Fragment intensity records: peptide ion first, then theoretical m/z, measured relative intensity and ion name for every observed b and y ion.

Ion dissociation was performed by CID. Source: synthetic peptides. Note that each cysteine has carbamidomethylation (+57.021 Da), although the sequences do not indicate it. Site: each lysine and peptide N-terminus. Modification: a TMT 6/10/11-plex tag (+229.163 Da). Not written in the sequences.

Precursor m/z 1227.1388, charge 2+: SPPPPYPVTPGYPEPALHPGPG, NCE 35
414.255 20 b2
464.225 4 y5
511.308 2 b3
577.309 1 y6
608.361 1 b4
745.399 28 y8
793.404 2 y16(2+)
868.477 44 b6
874.442 1 y9
923.462 4 y18(2+)
965.529 4 b7
971.495 30 y10
1020.515 62 y20(2+)
1064.059 68 b18(2+)
1064.598 100 b8
1069.041 9 y21(2+)
1112.586 8 b19(2+)
1134.558 5 y11
1141.096 15 b20(2+)
1165.646 84 b9
1189.623 5 b21(2+)
1191.579 7 y12
1262.698 2 b10
1288.632 42 y13
1319.720 7 b11
1389.680 11 y14
1482.783 67 b12
1488.748 2 y15
1579.836 2 b13
1585.801 31 y16
1708.878 40 b14
1748.864 2 y17
1845.917 7 y18
1876.968 6 b16
1942.970 13 y19
1990.052 28 b17

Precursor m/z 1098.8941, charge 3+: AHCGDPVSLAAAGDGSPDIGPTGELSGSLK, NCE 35
376.276 16 y1
385.676 1 b5(2+)
434.203 3 b6(2+)
438.266 1 b2
483.737 4 b7(2+)
489.360 6 y2
527.253 4 b8(2+)
560.824 3 y9(2+)
576.392 7 y3
583.795 6 b9(2+)
598.297 3 b3
609.351 6 y10(2+)
619.313 18 b10(2+)
633.413 16 y4
637.861 12 y11(2+)
655.318 37 b4
690.351 24 b12(2+)
694.403 7 y12(2+)
718.861 4 b13(2+)
720.445 22 y5
770.345 52 b5
776.375 40 b14(2+)
800.443 73 y14(2+)
804.885 18 b15(2+)
833.529 15 y6
843.959 6 y15(2+)
848.402 55 b16(2+)
867.398 6 b6
872.470 9 y16(2+)
896.928 4 b17(2+)
954.441 49 b18(2+)
958.494 22 y18(2+)
962.572 7 y7
966.466 16 b7
994.013 10 y19(2+)
1010.983 93 b19(2+)
1019.593 16 y8
1029.531 12 y20(2+)
1039.494 33 b20(2+)
1053.499 6 b8
1065.050 9 y21(2+)
1088.021 12 b21(2+)
1120.641 7 y9
1121.592 4 y22(2+)
1138.544 9 b22(2+)
1165.108 9 y23(2+)
1166.583 16 b9
1214.642 3 y24(2+)
1217.694 37 y10
1231.576 13 b24(2+)
1237.620 19 b10
1263.168 27 y25(2+)
1274.715 100 y11
1288.118 16 b25(2+)
1308.657 18 b11
1320.682 6 y26(2+)
1331.634 7 b26(2+)
1360.145 4 b27(2+)
1379.694 19 b12
1387.799 19 y12
1403.661 7 b28(2+)
1436.715 9 b13
1460.203 9 b29(2+)
1502.826 7 y13
1551.742 18 b14
1599.879 55 y14
1608.764 6 b15
1686.911 4 y15
1695.796 19 b16
1743.933 10 y16
1858.960 3 y17
1907.875 3 b18
1915.981 4 y18
1987.018 3 y19

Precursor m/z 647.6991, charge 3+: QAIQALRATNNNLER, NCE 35
358.229 9 b1
417.246 2 y3
429.266 13 b2
430.715 4 y7(2+)
505.819 9 b7(2+)
531.289 5 y4
541.338 5 b8(2+)
542.350 16 b3
544.284 2 y9(2+)
591.861 4 b9(2+)
600.826 4 y10(2+)
636.344 17 y11(2+)
670.409 14 b4
700.374 5 y12(2+)
705.904 22 b11(2+)
741.446 22 b5
756.916 6 y13(2+)
759.374 10 y6
762.926 56 b12(2+)
792.434 26 y14(2+)
819.468 31 b13(2+)
854.530 6 b6
860.422 11 y7
883.989 100 b14(2+)
931.459 19 y8
1010.631 1 b7

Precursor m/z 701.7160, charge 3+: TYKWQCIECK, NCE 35
331.218 13 b1
376.276 26 y1
426.273 21 b3(2+)
494.281 9 b2
519.313 40 b4(2+)
536.306 68 y2
583.342 72 b5(2+)
663.357 100 b6(2+)
665.349 85 y3
719.899 26 b7(2+)
778.433 40 y4
784.421 94 b8(2+)
805.433 15 y8(2+)
851.539 15 b3
864.436 21 b9(2+)
886.965 66 y9(2+)
938.464 85 y5
1037.618 6 b4
1066.522 15 y6
1165.677 9 b5
1252.602 15 y7
1438.792 2 b7
1567.834 4 b8

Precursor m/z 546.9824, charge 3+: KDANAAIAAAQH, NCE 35
156.077 4 y1
249.127 4 y5(2+)
284.135 1 y2
351.731 18 b2(2+)
355.172 2 y3
387.250 2 b3(2+)
426.210 2 y4
444.271 5 b4(2+)
479.790 6 b5(2+)
497.247 4 y5
515.308 32 b6(2+)
526.760 8 y11(2+)
571.850 45 b7(2+)
607.369 70 b8(2+)
610.331 2 y6
642.887 89 b9(2+)
678.406 66 b10(2+)
681.368 2 y7
702.455 2 b2
742.435 100 b11(2+)
752.405 2 y8
937.485 3 y10
1029.609 2 b6
1142.693 2 b7

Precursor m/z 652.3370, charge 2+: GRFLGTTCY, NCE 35
287.192 2 b1
342.112 41 y2
352.226 10 b4(2+)
380.737 5 b5(2+)
431.261 16 b6(2+)
443.293 24 b2
481.785 30 b7(2+)
509.245 2 y8(2+)
544.207 8 y4
561.800 100 b8(2+)
590.361 10 b3
601.229 4 y5
703.445 15 b4
714.313 8 y6
760.467 9 b5
861.514 15 b6
962.562 18 b7
1017.482 3 y8
1122.593 2 b8

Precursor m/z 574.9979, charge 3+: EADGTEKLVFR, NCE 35
175.119 3 y1
322.187 2 y2
359.213 4 b1
421.256 1 y3
430.250 2 b2
446.303 10 y5(2+)
510.824 2 y6(2+)
534.340 1 y4
545.277 44 b3
561.348 2 y7(2+)
589.858 100 y8(2+)
595.327 13 b7(2+)
602.298 1 b4
647.372 3 y9(2+)
651.869 16 b8(2+)
682.890 6 y10(2+)
701.403 17 b9(2+)
703.346 2 b5
774.937 19 b10(2+)
832.389 4 b6

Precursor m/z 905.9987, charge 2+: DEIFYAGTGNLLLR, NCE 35
345.197 30 b1
401.287 3 y3
474.240 67 b2
514.371 4 y4
587.324 50 b3
628.414 2 y5
685.436 11 y6
733.904 6 y13(2+)
734.392 75 b4
786.483 10 y7
843.505 51 y8
897.456 3 b5
914.542 50 y9
968.493 47 b6
1025.514 14 b7
1077.605 71 y10
1126.562 9 b8
1183.583 4 b9
1224.674 100 y11
1297.626 13 b10
1337.758 47 y12
1410.710 12 b11
1466.800 33 y13
1523.794 11 b12
1636.878 12 b13

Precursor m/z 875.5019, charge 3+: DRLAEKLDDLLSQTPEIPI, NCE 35
568.334 2 y5
642.906 1 b7(2+)
700.419 15 b8(2+)
757.933 14 b9(2+)
814.462 4 b5
906.022 1 y14(2+)
914.533 1 b12(2+)
978.562 6 b13(2+)
997.556 2 y9
1029.086 17 b14(2+)
1140.654 1 y18(2+)
1142.133 41 b16(2+)
1198.676 100 b17(2+)
1399.831 1 b8

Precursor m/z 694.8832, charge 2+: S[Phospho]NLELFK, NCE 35
376.276 37 y1
383.239 1 y4(2+)
397.169 10 b1
496.803 3 y6(2+)
511.211 3 b2
523.344 22 y2
624.296 13 b3
636.428 100 y3
753.338 16 b4
765.471 16 y4
866.422 11 b5
878.555 11 y5
992.598 19 y6
1013.491 12 b6